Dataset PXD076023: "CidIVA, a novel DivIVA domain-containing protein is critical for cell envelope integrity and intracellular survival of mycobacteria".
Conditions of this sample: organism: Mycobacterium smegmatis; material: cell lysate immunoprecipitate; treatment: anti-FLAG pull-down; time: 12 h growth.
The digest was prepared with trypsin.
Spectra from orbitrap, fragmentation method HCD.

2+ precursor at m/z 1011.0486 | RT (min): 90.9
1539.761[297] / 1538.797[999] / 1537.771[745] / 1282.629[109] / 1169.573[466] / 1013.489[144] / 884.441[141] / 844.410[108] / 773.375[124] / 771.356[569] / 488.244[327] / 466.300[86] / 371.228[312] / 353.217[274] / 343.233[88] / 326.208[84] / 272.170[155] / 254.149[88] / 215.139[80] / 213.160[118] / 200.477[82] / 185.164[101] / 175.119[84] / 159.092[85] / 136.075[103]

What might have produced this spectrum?
LVGTLPASLGVEIPAN[+0.9840]SEPR
Estimated probability: 98%

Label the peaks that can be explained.
y_1+ (175.12), y_2+ (272.17), y_4+ (488.24), y_7+ (771.36), y_8+ (884.44), y_9+ (1013.49), y_11+ (1169.57), y_15+ (1537.77), b_2+ (213.16), b_4+ (371.23), b_4-H2O+ (353.22), b_5-H2O+ (466.30), a_2+ (185.16), a_4+ (343.23), internal-TL (215.14)

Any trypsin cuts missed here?
None were missed.